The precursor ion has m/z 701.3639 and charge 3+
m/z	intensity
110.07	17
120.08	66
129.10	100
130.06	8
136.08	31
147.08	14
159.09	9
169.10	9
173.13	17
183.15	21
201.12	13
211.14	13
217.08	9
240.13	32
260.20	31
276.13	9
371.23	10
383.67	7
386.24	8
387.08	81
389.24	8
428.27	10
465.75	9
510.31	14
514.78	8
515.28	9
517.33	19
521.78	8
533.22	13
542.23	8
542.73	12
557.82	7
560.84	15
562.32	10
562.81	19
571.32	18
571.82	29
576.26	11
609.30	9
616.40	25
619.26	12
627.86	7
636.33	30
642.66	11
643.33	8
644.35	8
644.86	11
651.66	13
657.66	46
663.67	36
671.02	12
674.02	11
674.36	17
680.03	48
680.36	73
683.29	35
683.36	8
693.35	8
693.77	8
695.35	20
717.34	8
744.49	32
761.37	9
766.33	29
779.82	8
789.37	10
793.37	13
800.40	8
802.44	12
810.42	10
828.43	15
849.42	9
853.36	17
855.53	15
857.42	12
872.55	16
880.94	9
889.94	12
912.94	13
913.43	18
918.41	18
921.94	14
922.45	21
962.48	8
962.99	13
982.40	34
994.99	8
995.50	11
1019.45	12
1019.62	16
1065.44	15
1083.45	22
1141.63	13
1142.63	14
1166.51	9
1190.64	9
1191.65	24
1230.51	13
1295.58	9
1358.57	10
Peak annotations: 260.20 is y2 +KL, 389.24 is y3 +E, 517.33 is y4 +K, 616.40 is y5 +V, 744.49 is y6 +K, 872.55 is y7 +Q, 1019.62 is y8 +F, 510.31 is y8++, 560.84 is y9++ +T, 619.26 is b4, 766.33 is b5 +F, 383.67 is b5++, 853.36 is b6 +S, 982.40 is b7 +E, 1083.45 is b8 +T, 542.23 is b8++, 1230.51 is b9 +F, 1358.57 is b10 +Q, 793.37 is b12++ +KV, 857.42 is b13++ +K, 921.94 is b14++ +E, 371.23 is y3-H2O, 855.53 is y7-NH3, 428.27 is y7-NH3++, 918.41 is b7-CH4SO, 1019.45 is b8-CH4SO, 1065.44 is b8-H2O, 533.22 is b8-H2O++, 1166.51 is b9-CH4SO, 912.94 is b14-H2O++, 913.43 is b14-NH3++, 680.03 is p-CH4SO+++, 695.35 is p-H2O+++, 386.24 is int. KEK, 120.08 is Imm-F, 159.09 is Imm-W, 680.36 is p-CH4SO+++ M+1, 922.45 is b14++ M+1
Leading candidate: M[Oxidation]REWFSETFQKVKEKL
Estimated probability: 99%
Runners-up: n/a
PTMs: oxidation on M1
Elemental formula: C96H148N24O27S
Matched intensity: 43%
From protein: Apolipoprotein C-I (APOC1, P02654)
Species: Homo sapiens
Observed mass: 2101.070 Da
Order taken from the database: M1-W4, K15-L16

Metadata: Organism of origin: Homo sapiens. Sample conditions: material: tumor tissue; clinical group: clear cell renal cell carcinoma; extract: HLA class II peptides (Tü39 and L243 immunoprecipitation). The peptides under study were measured in the absence of a protease digestion step. Spectra were recorded on LTQ Orbitrap using HCD fragmentation.